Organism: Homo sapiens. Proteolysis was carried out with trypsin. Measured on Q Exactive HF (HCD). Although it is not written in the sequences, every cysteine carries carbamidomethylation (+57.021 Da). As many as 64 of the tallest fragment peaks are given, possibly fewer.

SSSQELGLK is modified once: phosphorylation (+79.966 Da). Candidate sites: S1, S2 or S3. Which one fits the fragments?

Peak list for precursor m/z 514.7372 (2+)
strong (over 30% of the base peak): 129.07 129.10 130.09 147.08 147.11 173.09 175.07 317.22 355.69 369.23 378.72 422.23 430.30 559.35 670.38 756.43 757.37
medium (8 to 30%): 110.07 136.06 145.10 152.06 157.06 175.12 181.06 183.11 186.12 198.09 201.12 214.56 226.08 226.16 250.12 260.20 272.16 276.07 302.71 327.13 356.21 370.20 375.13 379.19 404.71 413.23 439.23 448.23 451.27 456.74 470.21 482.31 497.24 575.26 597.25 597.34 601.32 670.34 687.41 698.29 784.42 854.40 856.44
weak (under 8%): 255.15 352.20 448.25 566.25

On the basis of b2 at 175.07 and y7 at 854.40, the site that fits is S3, not S2. b2 at 175.07 and y7 at 854.40: consistent with S3, not with S1. site: S3 | peptide: SSS(ph)QELGLK.

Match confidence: confident
Labelled peaks: 756.43 is y7-H3PO4; 317.22 is y3; 129.10 is y1-H2O; 147.08 is a2; 147.11 is y1; 430.30 is y4; 422.23 is y8-H3PO4++; 175.07 is b2; 559.35 is y5; 378.72 is y7-H3PO4++; 130.09 is y1-NH3; 670.38 is y6-NH3; 854.40 is y7; 687.41 is y6; 260.20 is y2; 157.06 is b2-H2O